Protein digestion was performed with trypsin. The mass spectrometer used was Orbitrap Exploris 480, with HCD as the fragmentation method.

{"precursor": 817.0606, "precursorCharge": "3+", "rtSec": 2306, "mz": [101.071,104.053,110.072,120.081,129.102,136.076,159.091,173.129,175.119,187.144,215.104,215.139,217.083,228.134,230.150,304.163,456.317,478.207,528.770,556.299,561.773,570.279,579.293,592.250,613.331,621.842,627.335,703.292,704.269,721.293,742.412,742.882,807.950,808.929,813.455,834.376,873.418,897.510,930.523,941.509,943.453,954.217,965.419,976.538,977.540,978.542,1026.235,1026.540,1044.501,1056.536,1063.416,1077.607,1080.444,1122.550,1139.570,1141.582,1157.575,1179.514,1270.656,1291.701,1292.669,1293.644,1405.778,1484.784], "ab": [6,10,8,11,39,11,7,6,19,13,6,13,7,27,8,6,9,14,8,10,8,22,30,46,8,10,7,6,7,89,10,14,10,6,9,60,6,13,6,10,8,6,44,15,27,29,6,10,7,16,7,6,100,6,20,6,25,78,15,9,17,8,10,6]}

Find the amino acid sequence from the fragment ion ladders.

The neutral mass calculated from the precursor m/z 817.0606 and charge 3+ is 2448.160 Da.

y series, reading in from the C-terminus, initial value water plus a proton (19.018):
y1 175.119: +156.101 = R
y2 304.163: +129.044 = E
y(n) 478.207: +174.044 = a gap consistent with A + C
y(n) 592.250: +114.043 = N
y(n) 721.293: +129.043 = E
y(n) 834.376: +113.083 = L/I
y(n) 965.419: +131.043 = M
y(n) 1080.444: +115.025 = D
y(n) 1179.514: +99.070 = V
The last y ion falls 1269.65 short of MH+, which corresponds to a gap that this step does not resolve

Starting from a proton (1.007), the b series reads from the N-terminus:
b2 215.139: +214.132 = a gap consistent with L/I + T
b4 456.317: +241.178 = a gap consistent with K + L/I
b(n) 742.412: +286.095 = a gap that this step does not resolve
b(n) 813.455: +71.043 = A
b(n) 941.509: +128.054 = Q
b(n) 1056.536: +115.027 = D
b(n) 1157.575: +101.039 = T
b(n) 1270.656: +113.081 = L/I

The steps fix {214.132}{241.178}{286.095}AQDTLVDMLEN{174.044}ER, where a mass stands for residues that they leave open. Each L may be isoleucine.

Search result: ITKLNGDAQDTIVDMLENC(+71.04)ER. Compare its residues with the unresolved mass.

214.132: IT, 214.132 by calculation
241.178: KL, 241.179 by calculation
286.095: NGD, 286.091 by calculation
174.044: C(+71.04), 174.046 by calculation
Whole peptide: calculated 2448.162 Da, measured 2448.160.

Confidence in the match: 90%
Assigned peaks:
175.119  y1
304.163  y2
478.207  y3
592.250  y4
721.293  y5
834.376  y6
965.419  y7
1080.444  y8
1179.514  y9
215.139  b2
456.317  b4
742.412  b7
813.455  b8
941.509  b9
1056.536  b10
528.770  b10++
1157.575  b11
579.293  b11++
1270.656  b12
742.882  b14++
704.269  y5-NH3
1063.416  y8-NH3
1139.570  b11-H2O
187.144  a2
215.104  int. VD
217.083  int. DT
228.134  int. LN
230.150  int. TK
101.071  imm. Q
104.053  imm. M